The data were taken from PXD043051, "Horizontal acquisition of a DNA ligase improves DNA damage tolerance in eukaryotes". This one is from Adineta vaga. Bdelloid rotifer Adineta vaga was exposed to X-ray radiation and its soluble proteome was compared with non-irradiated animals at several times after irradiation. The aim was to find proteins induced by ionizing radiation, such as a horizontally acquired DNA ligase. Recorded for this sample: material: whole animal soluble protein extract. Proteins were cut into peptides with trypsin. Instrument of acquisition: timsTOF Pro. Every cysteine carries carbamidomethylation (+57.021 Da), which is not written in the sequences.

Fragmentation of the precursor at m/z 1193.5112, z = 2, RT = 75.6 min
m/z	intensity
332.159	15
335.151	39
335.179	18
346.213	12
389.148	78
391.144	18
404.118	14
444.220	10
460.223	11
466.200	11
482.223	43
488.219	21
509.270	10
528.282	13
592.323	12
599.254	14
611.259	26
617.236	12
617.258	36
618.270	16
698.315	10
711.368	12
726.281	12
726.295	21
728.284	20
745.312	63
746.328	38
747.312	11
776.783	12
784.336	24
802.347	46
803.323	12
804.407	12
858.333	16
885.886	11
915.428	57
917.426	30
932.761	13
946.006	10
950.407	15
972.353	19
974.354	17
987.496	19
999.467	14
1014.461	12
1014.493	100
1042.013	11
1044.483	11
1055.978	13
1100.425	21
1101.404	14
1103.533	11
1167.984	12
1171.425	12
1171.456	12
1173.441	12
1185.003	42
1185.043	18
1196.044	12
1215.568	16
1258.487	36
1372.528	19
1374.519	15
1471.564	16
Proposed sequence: CDLVKEGLVNDASQMDEFCR
How sure: very likely, 90%
Modifications: only the fixed ones | Elemental formula: C97H156N28O36S3 | Intensity explained: 29% | Cleavages seen: 10 of 19 | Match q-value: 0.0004 | Neutral mass: 2385.008 Da | Residues the ladder does not order: C1-D2, E6-V9, D11-M15, C19-R20
Ions assigned: 335.151 = y2, 482.223 = y3, 611.259 = y4, 726.281 = y5, 1258.487 = y10, 1372.528 = y11, 885.886 = y15++, 999.467 = y17++, 1055.978 = y18++, 389.148 = b3, 488.219 = b4, 784.336 = y13-NH3++, 460.223 = a4, 1185.003 = prec-NH3++